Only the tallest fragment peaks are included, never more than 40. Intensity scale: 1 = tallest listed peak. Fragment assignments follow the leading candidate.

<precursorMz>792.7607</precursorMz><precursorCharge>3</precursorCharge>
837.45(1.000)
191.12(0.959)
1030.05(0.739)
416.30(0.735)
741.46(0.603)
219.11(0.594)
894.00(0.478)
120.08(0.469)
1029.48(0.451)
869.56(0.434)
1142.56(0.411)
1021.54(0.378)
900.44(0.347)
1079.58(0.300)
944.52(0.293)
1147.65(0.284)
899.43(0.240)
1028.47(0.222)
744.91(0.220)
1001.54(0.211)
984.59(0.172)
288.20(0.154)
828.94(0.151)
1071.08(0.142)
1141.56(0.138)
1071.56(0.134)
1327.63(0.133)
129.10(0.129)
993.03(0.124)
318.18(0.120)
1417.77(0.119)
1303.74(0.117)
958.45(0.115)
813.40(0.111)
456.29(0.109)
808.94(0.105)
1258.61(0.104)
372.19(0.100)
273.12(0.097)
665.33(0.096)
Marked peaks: 416.30 (y3) | 741.46 (y6) | 869.56 (y7) | 984.59 (y8) | 1147.65 (y9) | 1303.74 (y11) | 1417.77 (y12) | 744.91 (y13++) | 808.94 (y14++) | 837.45 (y15++) | 894.00 (y16++) | 944.52 (y17++) | 1001.54 (y18++) | 1030.05 (y19++) | 1079.58 (y20++) | 219.11 (b2) | 318.18 (b3) | 129.10 (y1-H2O) | 828.94 (y15-NH3++) | 993.03 (y18-NH3++) | 1021.54 (y19-NH3++) | 191.12 (a2) | 273.12 (internal-GNT) | 372.19 (internal-VGNT) | 120.08 (imm. F)
Candidates:
* AFVGNTIGQANGVYDKPLDLRK, probability 99%
Calculated monoisotopic mass: 2375.2597 Da; Mass error: +0.2 ppm; Intensity explained: 75%; Bond coverage: 15 of 21; Neutral mass: 2375.260 Da

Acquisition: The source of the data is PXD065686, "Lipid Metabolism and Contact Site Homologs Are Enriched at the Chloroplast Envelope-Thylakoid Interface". The sample was sourced from Lathyrus oleraceus. The sample: material: chloroplast membrane fraction; extract: sucrose gradient membrane fraction, in-gel tryptic digest. Cleaved with trypsin. The mass spectrometer was Orbitrap Eclipse.